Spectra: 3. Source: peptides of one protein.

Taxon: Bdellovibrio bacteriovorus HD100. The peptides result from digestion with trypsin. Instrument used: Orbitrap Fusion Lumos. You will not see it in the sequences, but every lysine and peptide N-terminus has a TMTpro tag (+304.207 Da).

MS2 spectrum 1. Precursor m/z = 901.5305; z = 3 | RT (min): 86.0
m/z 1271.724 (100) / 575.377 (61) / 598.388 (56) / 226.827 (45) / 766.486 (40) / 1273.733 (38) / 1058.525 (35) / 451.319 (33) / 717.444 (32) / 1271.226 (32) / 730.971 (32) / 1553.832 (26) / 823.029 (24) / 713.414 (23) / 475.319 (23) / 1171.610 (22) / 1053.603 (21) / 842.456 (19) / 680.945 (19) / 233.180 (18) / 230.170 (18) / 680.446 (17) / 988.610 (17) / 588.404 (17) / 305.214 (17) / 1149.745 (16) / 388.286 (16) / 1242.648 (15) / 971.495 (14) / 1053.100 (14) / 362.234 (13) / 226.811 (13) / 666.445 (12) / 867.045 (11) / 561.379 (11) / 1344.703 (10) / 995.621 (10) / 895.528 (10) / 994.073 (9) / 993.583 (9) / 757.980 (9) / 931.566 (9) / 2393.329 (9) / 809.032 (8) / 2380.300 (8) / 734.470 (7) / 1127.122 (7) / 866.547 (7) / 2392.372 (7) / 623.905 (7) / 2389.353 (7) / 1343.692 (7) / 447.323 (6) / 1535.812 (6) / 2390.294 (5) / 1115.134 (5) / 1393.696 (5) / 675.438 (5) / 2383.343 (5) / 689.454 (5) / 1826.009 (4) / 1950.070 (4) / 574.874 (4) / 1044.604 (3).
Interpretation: GLLEKPLTALSEEDFK [99%]
Labelled peaks:
451.319 → y(1)
598.388 → y(2)
713.414 → y(3)
842.456 → y(4)
971.495 → y(5)
1058.525 → y(6)
1171.610 → y(7)
1242.648 → y(8)
1343.692 → y(9)
1553.832 → y(11)
362.234 → b(1)
475.319 → b(2)
588.404 → b(3)
717.444 → b(4)
1149.745 → b(5)
575.377 → b(5)^2
623.905 → b(6)^2
680.446 → b(7)^2
730.971 → b(8)^2
766.486 → b(9)^2
823.029 → b(10)^2
866.547 → b(11)^2
1053.100 → b(14)^2
1535.812 → y(11)-H2O
757.980 → b(9)-NH3^2
447.323 → a(2)
689.454 → a(4)
895.528 → precursor-H2O^3
675.438 → internal LEK
305.214 → whole tag
680.945 → b(7)^2+i
867.045 → b(11)^2+i
1053.603 → b(14)^2+i
1344.703 → y(9)+i

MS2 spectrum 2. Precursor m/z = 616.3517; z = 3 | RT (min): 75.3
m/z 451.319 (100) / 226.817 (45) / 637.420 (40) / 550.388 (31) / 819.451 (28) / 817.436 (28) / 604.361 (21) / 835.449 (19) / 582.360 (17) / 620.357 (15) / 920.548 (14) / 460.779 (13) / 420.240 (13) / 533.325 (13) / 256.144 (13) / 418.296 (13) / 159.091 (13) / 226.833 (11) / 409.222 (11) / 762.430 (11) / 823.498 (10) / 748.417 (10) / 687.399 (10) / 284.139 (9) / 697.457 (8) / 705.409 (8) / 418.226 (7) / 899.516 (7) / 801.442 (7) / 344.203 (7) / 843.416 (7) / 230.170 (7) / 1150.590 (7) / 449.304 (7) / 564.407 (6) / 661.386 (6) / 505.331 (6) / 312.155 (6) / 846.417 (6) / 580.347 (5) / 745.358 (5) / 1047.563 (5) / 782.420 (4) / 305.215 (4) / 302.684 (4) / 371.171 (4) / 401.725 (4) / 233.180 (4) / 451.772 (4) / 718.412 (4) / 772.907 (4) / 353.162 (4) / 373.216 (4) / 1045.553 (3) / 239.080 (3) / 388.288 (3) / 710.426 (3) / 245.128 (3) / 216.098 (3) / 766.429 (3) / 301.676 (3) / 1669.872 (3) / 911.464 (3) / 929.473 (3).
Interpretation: ISDQSISDFVK [99%]
Labelled peaks:
451.319 → y(1)
550.388 → y(2)
697.457 → y(3)
899.516 → y(5)
418.296 → b(1)
505.331 → b(2)
620.357 → b(3)
748.417 → b(4)
835.449 → b(5)
1150.590 → b(8)
817.436 → b(5)-H2O
305.215 → whole tag

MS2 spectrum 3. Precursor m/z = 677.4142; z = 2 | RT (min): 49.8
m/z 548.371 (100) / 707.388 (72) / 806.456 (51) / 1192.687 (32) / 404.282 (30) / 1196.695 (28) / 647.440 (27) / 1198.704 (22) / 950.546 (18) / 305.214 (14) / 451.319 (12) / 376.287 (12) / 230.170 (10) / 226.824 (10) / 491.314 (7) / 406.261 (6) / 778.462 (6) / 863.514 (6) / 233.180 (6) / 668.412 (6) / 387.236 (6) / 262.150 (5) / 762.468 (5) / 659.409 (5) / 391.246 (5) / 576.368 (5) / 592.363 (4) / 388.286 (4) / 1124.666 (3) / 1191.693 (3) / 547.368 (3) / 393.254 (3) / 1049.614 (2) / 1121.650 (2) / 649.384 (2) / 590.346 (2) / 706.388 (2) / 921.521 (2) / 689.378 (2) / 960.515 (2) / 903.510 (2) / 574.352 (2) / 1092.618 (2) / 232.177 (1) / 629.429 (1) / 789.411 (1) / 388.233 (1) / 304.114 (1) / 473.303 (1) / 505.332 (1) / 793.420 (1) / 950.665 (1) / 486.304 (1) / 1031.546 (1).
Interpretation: VSTDVPK [99%]
Labelled peaks:
451.319 → y(1)
548.371 → y(2)
647.440 → y(3)
762.468 → y(4)
863.514 → y(5)
950.546 → y(6)
404.282 → b(1)
491.314 → b(2)
592.363 → b(3)
707.388 → b(4)
806.456 → b(5)
903.510 → b(6)
629.429 → y(3)-H2O
473.303 → b(2)-H2O
574.352 → b(3)-H2O
689.378 → b(4)-H2O
376.287 → a(1)
778.462 → a(5)
668.412 → precursor-H2O^2
304.114 → internal STD
305.214 → whole tag

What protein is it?
Type 2 DNA topoisomerase 6 subunit B (top6B, Q6MJB6).

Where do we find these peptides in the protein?
VSTDVPK (220-226), ISDQSISDFVK (266-276), GLLEKPLTALSEEDFK (282-297).

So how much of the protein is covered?
That is 34 of 589 residues, so 6%.